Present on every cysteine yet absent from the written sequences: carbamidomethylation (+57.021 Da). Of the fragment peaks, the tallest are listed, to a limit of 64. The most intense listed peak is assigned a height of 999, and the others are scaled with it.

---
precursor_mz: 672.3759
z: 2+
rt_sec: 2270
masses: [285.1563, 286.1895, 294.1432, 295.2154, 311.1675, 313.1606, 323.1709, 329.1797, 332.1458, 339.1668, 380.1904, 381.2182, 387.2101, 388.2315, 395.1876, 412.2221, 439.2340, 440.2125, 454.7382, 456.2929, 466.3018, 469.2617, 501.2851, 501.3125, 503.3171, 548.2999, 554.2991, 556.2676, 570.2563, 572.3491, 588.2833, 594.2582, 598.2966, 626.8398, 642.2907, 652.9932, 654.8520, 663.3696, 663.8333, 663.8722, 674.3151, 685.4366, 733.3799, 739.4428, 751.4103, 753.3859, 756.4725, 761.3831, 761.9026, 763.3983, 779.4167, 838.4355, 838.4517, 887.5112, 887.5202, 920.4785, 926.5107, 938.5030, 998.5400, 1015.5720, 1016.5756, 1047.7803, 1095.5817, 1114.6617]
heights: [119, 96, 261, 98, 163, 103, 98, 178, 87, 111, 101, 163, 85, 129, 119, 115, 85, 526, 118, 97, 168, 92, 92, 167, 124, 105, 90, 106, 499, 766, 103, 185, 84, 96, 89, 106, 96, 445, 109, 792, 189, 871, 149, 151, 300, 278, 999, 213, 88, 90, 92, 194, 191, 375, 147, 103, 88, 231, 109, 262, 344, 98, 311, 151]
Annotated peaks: 388.2315 y3 +NVR, 501.3125 y4 +L, 572.3491 y5 +A, 685.4366 y6 +L, 756.4725 y7 +A, 887.5112 y8 +M, 1015.5720 y9 +Q, 1114.6617 y10 +V, 329.1797 b3 +QTV, 588.2833 b5 +QM, 739.4428 y7-NH3, 998.5400 y9-NH3, 311.1675 b3-H2O, 439.2340 b4-H2O, 440.2125 b4-NH3, 642.2907 b6-NH3, 938.5030 b9-H2O, 663.3696 prec-H2O 2+, 663.8722 prec-NH3 2+
Likeliest peptide: QTVQMALALNVR - 99%
Modifications: none
Elemental formula: C57H102N18O17S
Precursor error: -1.4 ppm
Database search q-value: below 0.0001
Protein: Carbamoyl phosphate synthase large chain (carB, Q9A4D6)
Position in protein: 824-835
Residues whose order the peaks leave open: Q1-T2, N10-R12

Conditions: The sample was taken from Caulobacter vibrioides NA1000. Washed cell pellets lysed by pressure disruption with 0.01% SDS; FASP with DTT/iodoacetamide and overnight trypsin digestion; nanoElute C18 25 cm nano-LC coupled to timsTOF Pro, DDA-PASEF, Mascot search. Recorded for this sample: strain: NA1000; material: whole cells. The protease used was trypsin. MS used: timsTOF Pro.